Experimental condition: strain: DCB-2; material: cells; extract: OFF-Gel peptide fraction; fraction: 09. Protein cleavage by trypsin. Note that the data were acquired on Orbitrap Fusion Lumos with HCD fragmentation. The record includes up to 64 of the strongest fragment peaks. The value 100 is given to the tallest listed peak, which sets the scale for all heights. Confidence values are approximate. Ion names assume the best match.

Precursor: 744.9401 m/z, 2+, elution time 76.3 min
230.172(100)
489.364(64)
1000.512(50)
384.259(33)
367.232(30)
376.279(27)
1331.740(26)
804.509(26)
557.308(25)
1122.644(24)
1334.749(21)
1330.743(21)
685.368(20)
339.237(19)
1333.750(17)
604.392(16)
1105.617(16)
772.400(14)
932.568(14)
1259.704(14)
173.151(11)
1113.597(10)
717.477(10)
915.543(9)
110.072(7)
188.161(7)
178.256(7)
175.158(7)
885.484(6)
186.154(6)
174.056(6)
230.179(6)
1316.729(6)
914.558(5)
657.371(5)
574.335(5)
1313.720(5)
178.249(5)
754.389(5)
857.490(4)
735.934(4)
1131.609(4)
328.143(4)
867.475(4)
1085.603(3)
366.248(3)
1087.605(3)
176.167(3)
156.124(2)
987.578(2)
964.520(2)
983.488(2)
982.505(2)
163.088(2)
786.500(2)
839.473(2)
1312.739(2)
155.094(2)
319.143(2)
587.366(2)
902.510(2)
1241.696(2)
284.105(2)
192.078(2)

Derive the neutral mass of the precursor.
It is 1487.866 Da, since (m/z − 1.00728) × 2 gives that value.

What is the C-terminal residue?
Lysine (K).

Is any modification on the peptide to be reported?
Affirmative: a TMT 6/10/11-plex tag on the N-terminus, oxidation to kynurenine on W2 and a TMT 6/10/11-plex tag on K8.

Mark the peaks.
mz,ion
376.279,y1 +K(tmt)
489.364,y2 +L
604.392,y3 +D
717.477,y4 +L
804.509,y5 +S
932.568,y6 +Q
1122.644,y7 +W(kyn)
367.232,b1 +(tmt)-H
557.308,b2 +W(kyn)
685.368,b3 +Q
772.400,b4 +S
885.484,b5 +L
1000.512,b6 +D
1113.597,b7 +L
587.366,y3-NH3
786.500,y5-H2O
914.558,y6-H2O
915.543,y6-NH3
1105.617,y7-NH3
754.389,b4-H2O
867.475,b5-H2O
982.505,b6-H2O
983.488,b6-NH3
339.237,a1
657.371,a3
857.490,a5
1085.603,a7
735.934,precursor-H2O++
319.143,int(W(kyn)Q)
110.072,immonium H
230.172,tag ion

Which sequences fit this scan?
* (tmt)-HW(kyn)QSLDLK(tmt) (good)

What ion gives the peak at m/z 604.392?
The peak at m/z 604.392 is the ion y3, which here means the last 3 residues (DLK), charge 1+.

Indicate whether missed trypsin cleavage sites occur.
None.

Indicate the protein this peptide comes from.
pyridoxal kinase (Dhaf_2653, B8FW67), residues 68 to 75.

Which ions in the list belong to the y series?
y1, y2, y3, y4, y5, y6 and y7.